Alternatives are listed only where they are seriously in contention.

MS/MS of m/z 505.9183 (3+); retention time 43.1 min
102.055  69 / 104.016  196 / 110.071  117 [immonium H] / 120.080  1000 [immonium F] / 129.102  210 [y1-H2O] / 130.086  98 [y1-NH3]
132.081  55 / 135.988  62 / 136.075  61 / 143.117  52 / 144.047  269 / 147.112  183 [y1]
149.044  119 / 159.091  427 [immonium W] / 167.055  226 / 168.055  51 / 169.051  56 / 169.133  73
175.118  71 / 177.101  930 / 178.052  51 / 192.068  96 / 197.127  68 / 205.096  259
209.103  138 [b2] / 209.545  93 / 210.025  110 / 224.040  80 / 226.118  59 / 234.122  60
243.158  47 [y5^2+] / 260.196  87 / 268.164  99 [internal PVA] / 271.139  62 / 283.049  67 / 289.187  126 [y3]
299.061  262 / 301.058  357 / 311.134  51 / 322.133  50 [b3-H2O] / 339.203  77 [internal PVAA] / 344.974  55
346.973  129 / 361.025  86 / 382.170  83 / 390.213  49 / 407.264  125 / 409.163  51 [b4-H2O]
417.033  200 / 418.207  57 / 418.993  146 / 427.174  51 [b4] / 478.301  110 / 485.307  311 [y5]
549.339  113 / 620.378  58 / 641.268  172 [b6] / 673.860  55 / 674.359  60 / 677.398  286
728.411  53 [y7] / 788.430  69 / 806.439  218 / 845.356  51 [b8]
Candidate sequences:
  HAMSVDFGWPVAAK	99%
Molecular formula: C70H102N18O18S
Monoisotopic mass: 1514.7340 Da
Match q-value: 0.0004
Measured neutral mass: 1514.733 Da
Probably mixed in: GFEGAAAFLK, charge 2, m/z 505.77; its peaks: b2 205.10, y2 260.20, y3 407.26, y4 478.30, y5 549.34, y6 620.38, y7 677.40, y8 806.44

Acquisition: Cleavage enzyme: trypsin. The instrument was Q Exactive HF.